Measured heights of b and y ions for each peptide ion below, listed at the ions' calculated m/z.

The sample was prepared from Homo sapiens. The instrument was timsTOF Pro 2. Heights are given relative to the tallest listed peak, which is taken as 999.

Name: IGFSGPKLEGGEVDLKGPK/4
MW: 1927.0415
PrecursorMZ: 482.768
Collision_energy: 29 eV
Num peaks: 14
301.187 474 y3+
429.282 999 y4+
542.366 203 y5+
657.393 626 y6+
685.388 593 y13++
687.382 372 b7+
756.461 372 y7+
800.466 880 b8+
805.941 999 y16++
885.504 440 y8+
986.531 796 b10+
999.547 525 y10+
1128.589 237 y11+
1241.674 186 y12+

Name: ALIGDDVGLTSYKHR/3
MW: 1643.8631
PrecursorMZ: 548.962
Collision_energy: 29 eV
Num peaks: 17
312.178 258 y2+
355.234 279 b4+
440.273 247 y3+
470.261 107 b5+
481.264 290 y8++
530.799 483 y9++
588.312 999 y10++
603.336 398 y4+
645.826 322 y11++
674.336 161 y12++
690.368 408 y5+
730.878 644 y13++
791.416 247 y6+
904.500 398 y7+
961.521 161 y8+
1060.590 473 y9+
1347.665 376 y12+

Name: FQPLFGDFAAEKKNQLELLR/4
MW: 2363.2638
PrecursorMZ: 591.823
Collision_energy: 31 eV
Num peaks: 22
288.203 440 y2+
401.287 419 y3+
507.309 999 y8++
530.330 462 y4+
571.356 236 y9++
633.340 419 b5+
635.878 226 y10++
643.414 483 y5+
671.396 129 y11++
706.915 591 y12++
771.472 118 y6+
780.449 226 y13++
797.407 118 b14++
837.962 258 y14++
866.473 118 y15++
885.515 569 y7+
940.007 859 y16++
996.549 398 y17++
1013.610 107 y8+
1023.493 494 b9+
1141.705 107 y9+
1270.748 419 y10+

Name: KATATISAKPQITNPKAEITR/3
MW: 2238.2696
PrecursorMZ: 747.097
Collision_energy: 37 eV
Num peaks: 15
301.187 905 b3+
389.251 773 y3+
586.356 320 b6+
589.330 396 y5+
673.388 811 b7+
684.386 905 y12++
744.425 189 b8+
814.478 189 y7+
928.521 434 y8+
970.052 999 y18++
1020.576 528 y19++
1029.569 679 y9+
1056.095 905 y20++
1142.653 377 y10+
1367.764 189 y12+

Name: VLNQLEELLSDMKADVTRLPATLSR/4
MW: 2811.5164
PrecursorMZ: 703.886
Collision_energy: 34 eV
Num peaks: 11
327.203 324 b3+
455.261 295 b4+
557.341 591 y10++
650.373 999 y12++
757.457 141 y7+
880.970 520 y16++
937.512 492 y17++
994.054 506 y18++
1058.575 422 y19++
1123.096 492 y20++
1179.639 661 y21++

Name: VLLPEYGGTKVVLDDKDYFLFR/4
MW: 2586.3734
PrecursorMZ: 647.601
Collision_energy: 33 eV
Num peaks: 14
322.187 830 y2+
552.280 390 y8++
582.340 169 y4+
609.793 711 y9++
666.335 406 y10++
745.403 372 y5+
829.451 593 y13++
860.430 999 y6+
908.486 186 y15++
988.525 931 y7+
1018.528 474 y17++
1083.049 254 y18++
1103.552 423 y8+
1218.579 762 y9+

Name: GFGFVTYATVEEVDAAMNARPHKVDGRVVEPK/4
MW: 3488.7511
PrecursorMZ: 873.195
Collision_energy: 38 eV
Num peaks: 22
262.119 920 b3+
392.737 868 y7++
409.187 592 b4+
508.255 486 b5+
563.833 276 y10++
609.303 131 b6+
727.446 276 y6+
758.939 184 y13++
772.366 158 b7+
784.468 289 y7+
843.404 145 b8+
952.518 500 y17++
988.036 171 y18++
998.563 197 y9+
1045.550 880 y19++
1095.084 131 y20++
1159.605 263 y21++
1224.127 579 y22++
1273.661 999 y23++
1324.185 302 y24++
1359.703 145 y25++
1491.759 145 y27++

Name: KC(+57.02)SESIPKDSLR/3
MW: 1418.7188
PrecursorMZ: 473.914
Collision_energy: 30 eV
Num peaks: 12
358.208 699 y6++
375.235 910 y3+
490.262 406 y4+
505.208 471 b4+
566.304 317 y10++
592.240 414 b5+
618.357 414 y5+
646.319 276 y11++
715.410 999 y6+
828.494 382 y7+
915.526 81 y8+
1131.600 81 y10+

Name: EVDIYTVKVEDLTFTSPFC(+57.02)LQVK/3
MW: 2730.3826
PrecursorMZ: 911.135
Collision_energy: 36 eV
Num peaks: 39
246.181 56 y2+
344.145 299 b3+
374.240 112 y3+
446.241 756 y7++
457.229 223 b4+
487.324 304 y4+
489.758 467 y8++
540.281 122 y9++
613.816 177 y10++
620.293 299 b5+
646.324 279 b11++
647.354 238 y5+
664.339 254 y11++
702.866 51 b12++
721.340 259 b6+
753.390 198 b13++
794.423 147 y6+
820.409 203 b7+
826.924 198 b14++
877.448 183 b15++
891.476 999 y7+
948.504 112 b8+
956.498 294 y16++
978.508 695 y8+
1047.572 370 b9+
1056.556 249 y18++
1079.555 284 y9+
1138.088 411 y19++
1176.615 122 b10+
1179.582 56 b20++
1194.630 213 y20++
1226.624 193 y10+
1252.143 223 y21++
1291.642 269 b11+
1327.672 127 y11+
1404.726 167 b12+
1440.755 112 y12+
1505.773 51 b13+
1555.782 107 y13+

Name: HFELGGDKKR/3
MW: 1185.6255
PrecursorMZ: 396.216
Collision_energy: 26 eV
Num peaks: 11
285.135 579 b2+
303.214 999 y2+
330.693 693 y6++
387.235 568 y7++
414.177 806 b3+
431.309 681 y3+
527.261 136 b4+
546.336 352 y4+
603.357 534 y5+
660.379 250 y6+
773.463 125 y7+

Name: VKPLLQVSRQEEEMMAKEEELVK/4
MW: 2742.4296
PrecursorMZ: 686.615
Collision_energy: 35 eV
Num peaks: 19
359.265 380 y3+
538.786 571 y9++
551.392 174 b5+
604.307 349 y10++
617.350 967 y5+
668.828 872 y11++
733.349 396 y12++
746.393 650 y6+
834.443 999 b14++
874.488 159 y7+
935.482 634 b16++
945.525 412 y8+
983.466 412 y16++
999.529 555 b17++
1033.001 983 y17++
1076.566 174 y9+
1097.030 793 y18++
1153.572 428 y19++
1210.114 174 y20++